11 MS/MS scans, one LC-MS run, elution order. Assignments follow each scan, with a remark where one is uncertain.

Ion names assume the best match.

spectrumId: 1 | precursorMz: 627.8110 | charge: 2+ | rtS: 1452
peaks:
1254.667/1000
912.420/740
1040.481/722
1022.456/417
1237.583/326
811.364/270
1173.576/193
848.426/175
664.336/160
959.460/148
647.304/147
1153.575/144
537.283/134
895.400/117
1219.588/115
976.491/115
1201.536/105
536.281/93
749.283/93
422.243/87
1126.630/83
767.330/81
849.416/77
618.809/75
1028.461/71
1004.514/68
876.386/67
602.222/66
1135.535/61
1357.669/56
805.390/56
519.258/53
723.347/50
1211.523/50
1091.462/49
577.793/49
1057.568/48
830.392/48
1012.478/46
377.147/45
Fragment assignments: y(3) (422.243) | y(4) (536.281) | y(5) (664.336) | y(6) (811.364) | y(7) (912.420) | y(8) (1040.481) | y(9) (1153.575) | y(4)-NH3 (519.258) | y(5)-NH3 (647.304) | y(7)-CH4SO (848.426) | y(7)-NH3 (895.400) | y(8)-H2O (1022.456) | y(9)-H2O (1135.535) | b(9)-NH3 (1091.462) | precursor-H2O^2+ (618.809) | int(QTM[+15.9949]) (377.147)
Candidates, best first:
1. TLQTM[+15.9949]QNFQK [0.99]
Molecular formula: C53H87N15O18S
Calculated monoisotopic mass: 1253.6074 Da
Observed mass: 1253.607 Da
Order not fixed by the main ion series: F8-K10

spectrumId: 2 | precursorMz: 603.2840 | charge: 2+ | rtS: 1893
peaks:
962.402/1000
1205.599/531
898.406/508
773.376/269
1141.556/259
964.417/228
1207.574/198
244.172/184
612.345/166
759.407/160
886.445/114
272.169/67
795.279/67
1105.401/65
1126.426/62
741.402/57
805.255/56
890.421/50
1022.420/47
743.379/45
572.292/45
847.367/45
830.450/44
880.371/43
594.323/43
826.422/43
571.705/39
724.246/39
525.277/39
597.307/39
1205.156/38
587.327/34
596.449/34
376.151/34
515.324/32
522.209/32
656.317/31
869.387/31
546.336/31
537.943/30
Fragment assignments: y(5) (612.345) | y(6) (759.407) | b(7) (847.367) | b(8) (962.402) | y(6)-H2O (741.402) | b(8)-CH4SO (898.406)
Candidates, best first:
1. [-17.0265]-QTSM[+15.9949]FPRDPK [0.90]
Molecular formula: C52H80N14O17S
Calculated monoisotopic mass: 1204.5547 Da
Observed mass: 1204.553 Da
Order not fixed by the main ion series: Q1-M4, P6-R7, P9-K10

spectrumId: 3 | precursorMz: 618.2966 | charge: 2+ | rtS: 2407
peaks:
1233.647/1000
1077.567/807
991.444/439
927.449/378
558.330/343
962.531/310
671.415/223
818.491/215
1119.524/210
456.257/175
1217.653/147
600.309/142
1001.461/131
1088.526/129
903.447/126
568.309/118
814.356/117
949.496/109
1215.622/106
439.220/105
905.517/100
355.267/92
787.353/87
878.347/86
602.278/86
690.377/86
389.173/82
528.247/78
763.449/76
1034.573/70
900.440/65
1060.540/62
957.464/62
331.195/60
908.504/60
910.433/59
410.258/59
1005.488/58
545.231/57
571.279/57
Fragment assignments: y(4) (456.257) | y(5) (571.279) | y(7) (787.353) | y(8) (900.440) | y(10) (1088.526)
Candidates, best first:
1. FSTLTDDPSPR [0.90]
Molecular formula: C53H82N14O20
Calculated monoisotopic mass: 1234.5830 Da
Observed mass: 1234.579 Da
Order not fixed by the main ion series: S2-T3, T5-D6, P8-R11
Probable co-eluting peptide: GVDGSFLARPSK [z=2] - y(3) (331.195) | y(6) (671.415) | y(7) (818.491) | y(8) (905.517) | y(10) (1077.567)

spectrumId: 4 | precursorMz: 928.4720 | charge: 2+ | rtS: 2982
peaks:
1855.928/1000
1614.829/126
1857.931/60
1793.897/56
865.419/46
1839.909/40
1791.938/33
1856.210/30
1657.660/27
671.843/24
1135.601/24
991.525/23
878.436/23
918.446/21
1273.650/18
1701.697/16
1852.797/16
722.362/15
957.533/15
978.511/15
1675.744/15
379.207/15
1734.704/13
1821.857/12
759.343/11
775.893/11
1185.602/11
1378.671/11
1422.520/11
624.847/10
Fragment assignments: y(8) (865.419) | y(9) (978.511) | y(13) (1378.671) | b(3) (379.207) | b(8) (878.436) | b(9) (991.525) | precursor (1855.928)
Candidates, best first:
1. LQHVEDGVLSM[+15.9949]QVASAR [0.90]
Molecular formula: C77H130N24O27S
Calculated monoisotopic mass: 1854.9258 Da
Observed mass: 1854.929 Da
Order not fixed by the main ion series: L1-H3, E5-V8, S10-R17

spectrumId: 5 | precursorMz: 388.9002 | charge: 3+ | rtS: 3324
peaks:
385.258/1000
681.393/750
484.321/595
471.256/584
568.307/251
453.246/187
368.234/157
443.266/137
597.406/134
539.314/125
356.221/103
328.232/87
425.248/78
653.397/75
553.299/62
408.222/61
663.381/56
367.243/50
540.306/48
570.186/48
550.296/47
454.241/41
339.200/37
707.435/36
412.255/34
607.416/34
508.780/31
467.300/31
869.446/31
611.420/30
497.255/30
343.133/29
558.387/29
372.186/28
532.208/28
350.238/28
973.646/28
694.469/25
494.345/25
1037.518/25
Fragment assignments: y(3) (385.258) | y(4) (484.321) | y(5) (597.406) | y(6) (694.469) | b(5) (471.256) | b(6) (568.307) | b(7) (681.393) | y(3)-H2O (367.243) | y(3)-NH3 (368.234) | y(4)-NH3 (467.300) | b(4)-NH3 (339.200) | b(5)-H2O (453.246) | b(6)-H2O (550.296) | b(7)-H2O (663.381) | a(7) (653.397)
Candidates, best first:
1. KAGVDPLVPLR [0.90]
Molecular formula: C53H93N15O14
Calculated monoisotopic mass: 1163.7026 Da
Observed mass: 1163.679 Da
Order not fixed by the main ion series: K1-D5, P9-R11

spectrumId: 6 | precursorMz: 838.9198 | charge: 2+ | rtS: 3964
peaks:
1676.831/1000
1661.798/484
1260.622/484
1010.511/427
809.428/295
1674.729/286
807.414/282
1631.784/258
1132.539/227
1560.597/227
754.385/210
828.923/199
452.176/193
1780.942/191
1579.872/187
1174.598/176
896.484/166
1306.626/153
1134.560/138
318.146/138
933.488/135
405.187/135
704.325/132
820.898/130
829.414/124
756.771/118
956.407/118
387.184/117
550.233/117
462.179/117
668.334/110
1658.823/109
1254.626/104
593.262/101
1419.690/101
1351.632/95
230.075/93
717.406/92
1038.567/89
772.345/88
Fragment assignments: y(8) (896.484) | y(9) (1010.511) | y(11) (1260.622) | b(3) (318.146) | precursor (1676.831)
Candidates, best first:
1. VAM[+15.9949]VSYNSGTSYLIR [0.90]
Molecular formula: C73H117N19O24S
Calculated monoisotopic mass: 1675.8240 Da
Observed mass: 1675.825 Da
Order not fixed by the main ion series: V1-M3, S5-Y6, S8-R15

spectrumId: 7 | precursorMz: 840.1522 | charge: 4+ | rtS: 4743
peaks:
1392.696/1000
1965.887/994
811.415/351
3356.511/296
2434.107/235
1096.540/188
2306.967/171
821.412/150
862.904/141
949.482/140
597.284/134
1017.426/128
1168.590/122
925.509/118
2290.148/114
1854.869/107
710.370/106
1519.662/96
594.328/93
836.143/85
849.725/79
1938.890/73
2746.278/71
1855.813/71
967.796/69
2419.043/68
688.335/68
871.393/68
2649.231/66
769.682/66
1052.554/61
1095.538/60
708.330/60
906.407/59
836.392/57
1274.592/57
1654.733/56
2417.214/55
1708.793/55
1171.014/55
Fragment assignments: y(5) (597.284) | y(6) (710.370) | y(7) (811.415) | y(9) (1052.554) | y(12) (1392.696) | b(6) (708.330) | b(7) (821.412) | b(8) (949.482) | b(9) (1096.540) | b(17) (1965.887) | b(21) (2434.107) | b(22)^3+ (849.725) | y(12)-NH3^2+ (688.335) | y(24)-H2O (2746.278)
Candidates, best first:
1. LEHDVNIQFPDKDDGNQPQDQITITGYEK [0.90]
Molecular formula: C145H221N39O53
Calculated monoisotopic mass: 3356.5797 Da
Observed mass: 3356.580 Da
Order not fixed by the main ion series: L1-N6, P10-Q17, P18-D20, T25-K29

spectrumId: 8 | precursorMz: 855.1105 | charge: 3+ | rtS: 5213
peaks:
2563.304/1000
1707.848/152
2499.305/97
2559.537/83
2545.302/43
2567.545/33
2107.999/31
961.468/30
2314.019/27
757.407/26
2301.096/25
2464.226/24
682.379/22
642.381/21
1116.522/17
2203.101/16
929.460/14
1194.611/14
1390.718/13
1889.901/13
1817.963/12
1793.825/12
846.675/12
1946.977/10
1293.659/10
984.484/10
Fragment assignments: y(6) (642.381) | y(7) (757.407) | y(17) (1946.977) | y(21) (2464.226) | b(16)^2+ (961.468) | b(19) (2203.101) | b(6)-CH4SO (682.379) | precursor (2563.304)
Candidates, best first:
1. VLM[+15.9949]EKEFPGFLENQKDPLAVDK [0.90]
Molecular formula: C116H183N27O36S
Calculated monoisotopic mass: 2562.3040 Da
Observed mass: 2562.310 Da
Order not fixed by the main ion series: L2-K5, E6-K15, P17-A19, V20-K22

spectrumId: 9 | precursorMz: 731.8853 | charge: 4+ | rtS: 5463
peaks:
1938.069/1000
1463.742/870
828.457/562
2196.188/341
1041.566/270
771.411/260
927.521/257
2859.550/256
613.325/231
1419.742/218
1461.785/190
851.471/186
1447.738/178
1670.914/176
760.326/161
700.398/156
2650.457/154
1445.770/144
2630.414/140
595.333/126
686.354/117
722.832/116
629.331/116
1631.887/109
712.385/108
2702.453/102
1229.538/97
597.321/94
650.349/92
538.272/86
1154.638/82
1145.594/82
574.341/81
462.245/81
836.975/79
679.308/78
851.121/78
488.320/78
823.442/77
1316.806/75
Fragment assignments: y(4) (488.320) | y(6) (700.398) | y(8) (828.457) | y(9) (927.521) | y(10) (1041.566) | y(11) (1154.638) | y(16) (1670.914) | y(17)^3+ (595.333) | y(19) (1938.069) | b(8) (760.326)
Candidates, best first:
1. M[+15.9949]QVGGDGVKVPGIDATTKLNVGAPDVTLR [0.90]
Molecular formula: C125H214N36O42S
Calculated monoisotopic mass: 2923.5437 Da
Observed mass: 2923.512 Da
Order not fixed by the main ion series: M1-V8, K9-V10, P11-G12, D14-K18, G22-A23, P24-D25, V26-R29

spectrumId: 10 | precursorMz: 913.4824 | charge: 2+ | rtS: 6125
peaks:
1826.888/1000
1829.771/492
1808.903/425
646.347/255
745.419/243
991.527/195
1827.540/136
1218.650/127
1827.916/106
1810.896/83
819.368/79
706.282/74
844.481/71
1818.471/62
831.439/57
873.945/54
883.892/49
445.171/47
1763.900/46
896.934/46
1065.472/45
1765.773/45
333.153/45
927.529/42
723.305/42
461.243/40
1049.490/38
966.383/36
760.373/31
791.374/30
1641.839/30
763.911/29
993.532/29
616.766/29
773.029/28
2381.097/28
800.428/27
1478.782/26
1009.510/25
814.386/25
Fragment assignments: b(4) (461.243) | b(8) (991.527) | b(10) (1218.650) | b(14)-H2O^2+ (831.439)
Candidates, best first:
1. VITM[+15.9949]FVQRQVFAENK [0.60]
2. anything else [0.40]
Observed mass: 1824.950 Da
Probable co-eluting peptide: QGFEFNIM[+15.9949]VVGQSGLGK [z=2] - b(3) (333.153) | b(6) (723.305) | y(8) (745.419) | y(15) (1641.839)

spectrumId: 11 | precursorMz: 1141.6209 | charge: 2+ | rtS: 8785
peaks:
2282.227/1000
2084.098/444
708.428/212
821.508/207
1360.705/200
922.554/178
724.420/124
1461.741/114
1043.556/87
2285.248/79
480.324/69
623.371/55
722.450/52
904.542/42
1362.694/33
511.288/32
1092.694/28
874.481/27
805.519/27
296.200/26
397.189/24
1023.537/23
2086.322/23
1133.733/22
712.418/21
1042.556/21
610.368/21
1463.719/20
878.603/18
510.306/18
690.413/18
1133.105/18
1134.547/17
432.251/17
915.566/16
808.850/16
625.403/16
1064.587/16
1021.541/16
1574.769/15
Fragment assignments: y(4) (432.251) | y(9) (1021.541) | y(12) (1360.705) | y(13) (1461.741) | y(19) (2084.098) | y(19)^2+ (1042.556) | b(3) (296.200) | b(5) (480.324) | b(7) (708.428) | b(8) (821.508) | b(9) (922.554) | b(7)-H2O (690.413) | b(9)-H2O (904.542) | precursor-NH3^2+ (1133.105)
Candidates, best first:
1. VVPLADIITPNQFEAELLSGR [0.90]
Molecular formula: C103H168N26O32
Calculated monoisotopic mass: 2281.2318 Da
Observed mass: 2281.227 Da
Order not fixed by the main ion series: L4-A5, D6-I7, P10-Q12, F13-L17, L18-R21

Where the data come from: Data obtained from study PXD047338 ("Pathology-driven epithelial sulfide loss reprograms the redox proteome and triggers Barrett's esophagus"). Organism(s): Homo sapiens. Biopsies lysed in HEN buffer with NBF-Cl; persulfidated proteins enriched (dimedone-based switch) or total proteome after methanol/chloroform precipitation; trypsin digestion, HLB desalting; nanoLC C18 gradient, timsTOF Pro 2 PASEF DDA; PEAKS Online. Recorded for this sample: material: esophageal biopsy. Proteolysis was carried out with trypsin. The instrument used was timsTOF Pro 2.